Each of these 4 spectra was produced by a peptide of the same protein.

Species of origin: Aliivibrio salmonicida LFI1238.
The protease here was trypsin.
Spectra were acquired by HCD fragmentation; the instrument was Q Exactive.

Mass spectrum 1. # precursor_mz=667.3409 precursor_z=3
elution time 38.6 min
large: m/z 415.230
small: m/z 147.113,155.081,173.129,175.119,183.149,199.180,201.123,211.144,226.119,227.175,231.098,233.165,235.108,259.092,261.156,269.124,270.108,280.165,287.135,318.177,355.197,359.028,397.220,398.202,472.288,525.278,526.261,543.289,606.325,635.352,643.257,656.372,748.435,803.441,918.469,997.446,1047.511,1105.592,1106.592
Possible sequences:
#1 ISPIGSPATEEDFLQPGNK 99%
Labelled peaks:
147.113 → y1
155.081 → int PG
173.129 → a2
183.149 → int PI-CO
201.123 → b2
211.144 → int PI
226.119 → int QP
231.098 → int TE
259.092 → int EE
261.156 → y2
269.124 → int PGN
280.165 → b3-H2O
318.177 → y3
355.197 → int SPIG
397.220 → y4-H2O
398.202 → y4-NH3
415.230 → y4
526.261 → y5-NH3
543.289 → y5
643.257 → int PATEED
656.372 → y6
803.441 → y7
918.469 → y8
1047.511 → y9
Probable second peptide in the scan: ILEEVIYPTVR, charge 2, m/z 666.38; its peaks: y1 175.119, b2 227.175, y4 472.288, y5 635.352, y6 748.435, y9 1105.592

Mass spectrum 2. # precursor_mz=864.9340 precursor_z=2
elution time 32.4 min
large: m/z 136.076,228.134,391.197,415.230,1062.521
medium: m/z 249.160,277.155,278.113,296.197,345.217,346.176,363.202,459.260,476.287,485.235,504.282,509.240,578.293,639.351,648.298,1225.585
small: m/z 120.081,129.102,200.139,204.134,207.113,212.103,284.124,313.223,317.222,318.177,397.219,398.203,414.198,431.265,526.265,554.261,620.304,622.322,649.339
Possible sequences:
#1 GGIYLYPSTQAYPNGK 99%
Labelled peaks:
129.102 → y1-H2O
136.076 → imm Y
200.139 → a3
204.134 → y2
212.103 → int PN
228.134 → b3
249.160 → int IY-CO
277.155 → int IY
318.177 → y3
363.202 → a4
391.197 → b4
397.219 → y4-H2O
398.203 → y4-NH3
414.198 → int PSTQ
415.230 → y4
476.287 → a5
485.235 → int PSTQA
504.282 → b5
578.293 → y5
648.298 → int PSTQAY
1062.521 → y10
1225.585 → y11

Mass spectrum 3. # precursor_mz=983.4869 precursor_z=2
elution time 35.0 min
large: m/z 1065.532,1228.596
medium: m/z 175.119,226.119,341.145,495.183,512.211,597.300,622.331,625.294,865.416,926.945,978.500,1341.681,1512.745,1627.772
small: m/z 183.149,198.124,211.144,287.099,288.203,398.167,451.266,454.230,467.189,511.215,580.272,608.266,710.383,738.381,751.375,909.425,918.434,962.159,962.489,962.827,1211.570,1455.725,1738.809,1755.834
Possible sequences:
#1 IPQDGNIYSINEGNYIR 99%
Labelled peaks:
175.119 → y1
183.149 → a2
198.124 → int PQ-CO
211.144 → b2
226.119 → int PQ
287.099 → int DGN
288.203 → y2
341.145 → int PQD
398.167 → int PQDG
451.266 → y3
454.230 → b4
512.211 → int PQDGN
597.300 → a6
608.266 → b6-NH3
622.331 → y5
625.294 → b6
710.383 → a7
738.381 → b7
751.375 → y6
865.416 → y7
918.434 → y16-NH3²⁺
926.945 → y16²⁺
978.500 → y8
1065.532 → y9
1211.570 → y10-NH3
1228.596 → y10
1341.681 → y11
1455.725 → y12
1512.745 → y13
1627.772 → y14
1738.809 → y15-NH3
1755.834 → y15

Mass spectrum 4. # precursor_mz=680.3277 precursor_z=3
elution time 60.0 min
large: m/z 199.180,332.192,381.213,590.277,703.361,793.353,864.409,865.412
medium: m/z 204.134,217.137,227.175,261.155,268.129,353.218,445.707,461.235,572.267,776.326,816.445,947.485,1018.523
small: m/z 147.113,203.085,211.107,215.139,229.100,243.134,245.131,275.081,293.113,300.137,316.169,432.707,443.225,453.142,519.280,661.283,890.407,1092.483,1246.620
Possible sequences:
#1 LLYEC[Carbamidomethyl]NPMAMLIEEAGGK 99%
Labelled peaks:
147.113 → y1
199.180 → a2
203.085 → int MA
204.134 → y2
215.139 → int IE-CO
217.137 → int ML-CO
227.175 → b2
229.100 → int PM
243.134 → int IE
245.131 → int ML
261.155 → y3
275.081 → int C[Carbamidomethyl]N
293.113 → int YE
300.137 → int PMA
316.169 → int AML
332.192 → y4
443.225 → y5-H2O
453.142 → int YEC[Carbamidomethyl]
461.235 → y5
519.280 → b4
572.267 → y6-H2O
590.277 → y6
703.361 → y7
776.326 → b6-NH3
793.353 → b6
816.445 → y8
890.407 → b7
947.485 → y9
1018.523 → y10
1092.483 → b9
1246.620 → y12

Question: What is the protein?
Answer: Fructose-1,6-bisphosphatase class 1 (fbp, B6EPV3).

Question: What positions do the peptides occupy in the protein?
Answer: ISPIGSPATEEDFLQPGNK (139-157), IPQDGNIYSINEGNYIR (201-217), GGIYLYPSTQAYPNGK (259-274), LLYECNPMAMLIEEAGGK (277-294).

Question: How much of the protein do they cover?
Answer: The protein has 336 residues and they cover 70 of them (21%).